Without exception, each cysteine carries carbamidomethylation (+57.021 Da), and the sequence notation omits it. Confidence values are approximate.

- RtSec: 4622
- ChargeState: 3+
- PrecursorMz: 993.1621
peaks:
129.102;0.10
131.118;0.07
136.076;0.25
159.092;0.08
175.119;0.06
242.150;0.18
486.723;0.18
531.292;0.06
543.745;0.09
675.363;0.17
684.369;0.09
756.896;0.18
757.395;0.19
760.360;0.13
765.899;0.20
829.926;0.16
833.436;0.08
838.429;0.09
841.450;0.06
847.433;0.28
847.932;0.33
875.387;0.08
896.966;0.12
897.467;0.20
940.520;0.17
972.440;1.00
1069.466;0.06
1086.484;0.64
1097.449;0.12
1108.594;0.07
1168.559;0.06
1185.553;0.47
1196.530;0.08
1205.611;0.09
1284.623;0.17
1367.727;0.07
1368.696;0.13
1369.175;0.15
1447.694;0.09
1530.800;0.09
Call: LQSGDALRVPAGTTYYVVNPDNDENLR (prob. 99%)
PTMs: none; Theoretical neutral mass: 2976.4577 Da; Mass error: +2.3 ppm; Cleavages seen: 13 of 26; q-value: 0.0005; Measured neutral mass: 2976.464 Da; Specificity: one end was not made by the enzyme
Marked peaks:
136.076 → imm(Y)
175.119 → y1
242.150 → b2
486.723 → y8^2+
531.292 → y4
543.745 → y9^2+
675.363 → b14-H2O^2+
684.369 → b14^2+
756.896 → b15-H2O^2+
757.395 → b15-H2O^2+ 13C
760.360 → y6
765.899 → b15^2+
838.429 → b16-H2O^2+
841.450 → b8
847.433 → b16^2+
847.932 → b16^2+ 13C
875.387 → y7
896.966 → b17^2+
897.467 → b17^2+ 13C
940.520 → b9
972.440 → y8
1069.466 → y9-NH3
1086.484 → y9
1185.553 → y10
1284.623 → y11
1367.727 → b14
1447.694 → y12
1530.800 → b15

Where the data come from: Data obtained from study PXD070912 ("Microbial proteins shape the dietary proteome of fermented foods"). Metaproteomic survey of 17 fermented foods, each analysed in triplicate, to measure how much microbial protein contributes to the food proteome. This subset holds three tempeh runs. The sample: material: tempeh; extract: SDS lysate, S-Trap tryptic peptides. Digested with trypsin. Measured on Orbitrap Exploris 480 (HCD).